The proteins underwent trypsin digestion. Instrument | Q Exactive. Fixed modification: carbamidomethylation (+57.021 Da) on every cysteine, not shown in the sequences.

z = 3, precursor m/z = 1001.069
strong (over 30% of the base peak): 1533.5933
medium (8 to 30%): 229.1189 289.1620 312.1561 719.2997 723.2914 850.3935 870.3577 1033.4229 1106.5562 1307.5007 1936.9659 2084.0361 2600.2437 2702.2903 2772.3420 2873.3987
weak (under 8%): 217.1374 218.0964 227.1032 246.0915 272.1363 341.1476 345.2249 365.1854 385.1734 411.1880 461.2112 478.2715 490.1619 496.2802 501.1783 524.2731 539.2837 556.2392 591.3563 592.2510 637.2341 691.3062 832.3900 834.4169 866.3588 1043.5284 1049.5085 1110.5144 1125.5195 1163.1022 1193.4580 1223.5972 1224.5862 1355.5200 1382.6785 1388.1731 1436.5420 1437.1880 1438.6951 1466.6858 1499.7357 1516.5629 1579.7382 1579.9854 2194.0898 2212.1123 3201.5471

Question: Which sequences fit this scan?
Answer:
1) NMDEFPTGEGNYIPENCYFMMGDNR (0.99)

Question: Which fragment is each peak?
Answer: 289.1620 is y2, 461.2112 is y4, 592.2510 is y5, 723.2914 is y6, 870.3577 is y7, 1033.4229 is y8, 1193.4580 is y9, 1307.5007 is y10, 1436.5420 is y11, 1533.5933 is y12, 246.0915 is b2, 490.1619 is b4, 637.2341 is b5, 1355.5200 is b12, 272.1363 is y2-NH3, 1516.5629 is y12-NH3, 218.0964 is a2, 227.1032 is int. PE, 341.1476 is int. PEN, 385.1734 is int. PTGE, 501.1783 is int. PENC, 556.2392 is int. PTGEGN

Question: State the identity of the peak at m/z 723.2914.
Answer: m/z 723.2914 corresponds to y6, i.e. the last 6 residues (MMGDNR), charge 1+.

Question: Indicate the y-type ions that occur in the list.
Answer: y2, y4, y5, y6, y7, y8, y9, y10, y11 and y12.